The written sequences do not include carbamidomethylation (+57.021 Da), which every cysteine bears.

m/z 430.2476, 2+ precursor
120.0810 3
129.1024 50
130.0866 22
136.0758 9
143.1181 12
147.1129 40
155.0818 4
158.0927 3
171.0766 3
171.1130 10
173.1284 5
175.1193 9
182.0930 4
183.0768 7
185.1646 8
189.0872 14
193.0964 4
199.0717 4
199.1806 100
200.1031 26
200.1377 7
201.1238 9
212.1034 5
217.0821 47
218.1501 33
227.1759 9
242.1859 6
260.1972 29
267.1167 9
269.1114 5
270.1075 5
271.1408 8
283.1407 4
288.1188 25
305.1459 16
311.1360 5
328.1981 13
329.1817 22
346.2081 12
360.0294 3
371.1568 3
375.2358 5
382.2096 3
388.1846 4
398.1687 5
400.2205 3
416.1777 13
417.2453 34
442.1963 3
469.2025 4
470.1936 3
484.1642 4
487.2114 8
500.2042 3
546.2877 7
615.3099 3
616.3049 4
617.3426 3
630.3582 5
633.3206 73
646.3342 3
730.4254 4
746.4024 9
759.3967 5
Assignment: LISEAQAK
Confidence: confident, 99%
Close rivals: none
Calculated monoisotopic mass: 858.4811 Da
Precursor error: -0.5 ppm
Explained intensity: 72%
Observed mass: 858.481 Da
Annotation: 199.18 -> a2, 633.32 -> y6, 129.10 -> y1-H2O, 217.08 -> internal SE, 147.11 -> y1, 417.25 -> y4, 218.15 -> y2, 200.10 -> internal AQ, 288.12 -> internal SEA, 329.18 -> y3-NH3, 130.09 -> y1-NH3, 189.09 -> internal SE-CO, 328.20 -> y3-H2O, 416.18 -> internal SEAQ, 346.21 -> y3, 201.12 -> y2-NH3, 227.18 -> b2, 746.40 -> y7, 271.14 -> internal AQA, 546.29 -> y5, 200.14 -> y2-H2O, 270.11 -> internal SEA-H2O, 199.07 -> internal SE-H2O, 615.31 -> y6-H2O, 400.22 -> y4-NH3

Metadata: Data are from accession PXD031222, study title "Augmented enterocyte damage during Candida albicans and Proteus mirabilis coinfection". The study's record names Candida albicans and Proteus mirabilis HI4320. Sample details: strain: HI4320; medium: KBM cell culture medium; treatment: none (unconditioned medium); time: 5 h. Peptides were produced with trypsin as the protease. Measured on Q Exactive HF.